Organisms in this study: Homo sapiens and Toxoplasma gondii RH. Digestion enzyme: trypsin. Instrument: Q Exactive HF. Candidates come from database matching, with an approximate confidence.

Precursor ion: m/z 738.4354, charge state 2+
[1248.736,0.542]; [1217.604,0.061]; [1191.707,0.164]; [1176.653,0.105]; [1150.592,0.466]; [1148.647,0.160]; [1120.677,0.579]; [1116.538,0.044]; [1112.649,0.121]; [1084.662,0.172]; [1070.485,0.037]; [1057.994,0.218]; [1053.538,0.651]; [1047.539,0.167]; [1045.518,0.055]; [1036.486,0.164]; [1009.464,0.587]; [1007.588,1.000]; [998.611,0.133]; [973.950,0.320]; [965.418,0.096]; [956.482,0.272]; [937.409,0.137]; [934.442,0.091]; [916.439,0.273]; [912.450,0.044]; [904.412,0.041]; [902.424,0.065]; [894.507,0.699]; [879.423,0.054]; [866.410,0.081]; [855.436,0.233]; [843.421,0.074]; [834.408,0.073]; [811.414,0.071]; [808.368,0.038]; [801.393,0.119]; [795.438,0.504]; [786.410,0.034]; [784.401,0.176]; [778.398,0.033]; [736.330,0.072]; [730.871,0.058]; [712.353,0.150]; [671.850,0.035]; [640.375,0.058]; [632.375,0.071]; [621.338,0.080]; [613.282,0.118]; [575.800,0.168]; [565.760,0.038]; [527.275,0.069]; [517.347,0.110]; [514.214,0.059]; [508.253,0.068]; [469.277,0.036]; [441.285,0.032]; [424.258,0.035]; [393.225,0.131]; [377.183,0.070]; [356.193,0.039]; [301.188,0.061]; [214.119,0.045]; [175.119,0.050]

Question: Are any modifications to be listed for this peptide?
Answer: Nope.

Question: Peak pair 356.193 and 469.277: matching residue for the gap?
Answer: The gap is 113.084, which matches leucine or isoleucine (L/I), residue mass 113.084.

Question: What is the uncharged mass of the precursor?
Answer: By the relation M = (m/z − 1.00728) × 2, M is 1474.856 Da.

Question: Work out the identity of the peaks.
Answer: 175.119 is y1, 356.193 is b5, 441.285 is a6, 469.277 is b6, 517.347 is y4, 632.375 is y5, 795.438 is y6, 894.507 is y7, 1007.588 is y8, 1120.677 is y9, 1191.707 is y10, 1248.736 is y11

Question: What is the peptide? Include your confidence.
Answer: GAVGALLVYDITKR, 99%

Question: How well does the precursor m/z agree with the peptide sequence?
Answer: The calculated m/z is 738.4327, so the error is +3.7 ppm.

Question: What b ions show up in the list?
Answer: b5 and b6.

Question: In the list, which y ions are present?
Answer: y1, y4, y5, y6, y7, y8, y9, y10 and y11.